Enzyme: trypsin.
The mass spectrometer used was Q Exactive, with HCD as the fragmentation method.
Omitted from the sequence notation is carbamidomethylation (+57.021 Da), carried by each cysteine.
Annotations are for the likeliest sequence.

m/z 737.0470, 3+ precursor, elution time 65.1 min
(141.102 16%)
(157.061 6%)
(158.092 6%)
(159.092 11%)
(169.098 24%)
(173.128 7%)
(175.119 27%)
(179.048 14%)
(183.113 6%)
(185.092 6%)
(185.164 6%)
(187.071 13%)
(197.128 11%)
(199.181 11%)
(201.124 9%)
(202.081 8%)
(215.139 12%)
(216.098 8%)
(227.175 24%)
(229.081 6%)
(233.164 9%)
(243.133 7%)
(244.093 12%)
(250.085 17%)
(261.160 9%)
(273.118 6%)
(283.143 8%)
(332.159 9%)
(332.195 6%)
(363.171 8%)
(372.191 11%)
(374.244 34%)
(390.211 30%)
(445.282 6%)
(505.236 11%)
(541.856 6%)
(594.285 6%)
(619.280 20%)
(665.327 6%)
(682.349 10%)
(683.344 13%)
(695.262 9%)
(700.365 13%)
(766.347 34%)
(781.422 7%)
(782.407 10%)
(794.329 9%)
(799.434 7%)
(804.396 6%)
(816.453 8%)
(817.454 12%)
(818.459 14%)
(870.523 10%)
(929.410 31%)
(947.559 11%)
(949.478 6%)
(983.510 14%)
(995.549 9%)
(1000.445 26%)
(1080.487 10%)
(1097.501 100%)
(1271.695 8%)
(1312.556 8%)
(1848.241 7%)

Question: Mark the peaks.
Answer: y1 +R at 175.119, y3 +SQ at 390.211, y4 +D at 505.236, y5 +N at 619.280, y6 +F at 766.347, y7 +Y at 929.410, y8 +A at 1000.445, y9 +P at 1097.501, b8 at 700.365, b9 +V at 799.434, y1-NH3 at 158.092, b8-H2O at 682.349, b9-H2O at 781.422, b9-NH3 at 782.407, b11-H2O at 995.549, internal-PA-CO at 141.102, internal-PA at 169.098, internal-TV-CO at 173.128, internal-TV-H2O at 183.113, internal-VP at 197.128, internal-TV at 201.124, internal-SN at 202.081, internal-IT at 215.139, internal-SQ at 216.098, internal-SNA at 273.118, internal-PAY at 332.159, internal-VSNA at 372.191

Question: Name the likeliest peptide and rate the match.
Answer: LGGTVSNAVITVPAYFNDSQR (confidence 99%)

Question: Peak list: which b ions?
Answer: b8 and b9.

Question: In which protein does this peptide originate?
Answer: Heat shock 70 kDa protein (MMYC01_202034, A0A175WDC7), residues 133 to 153.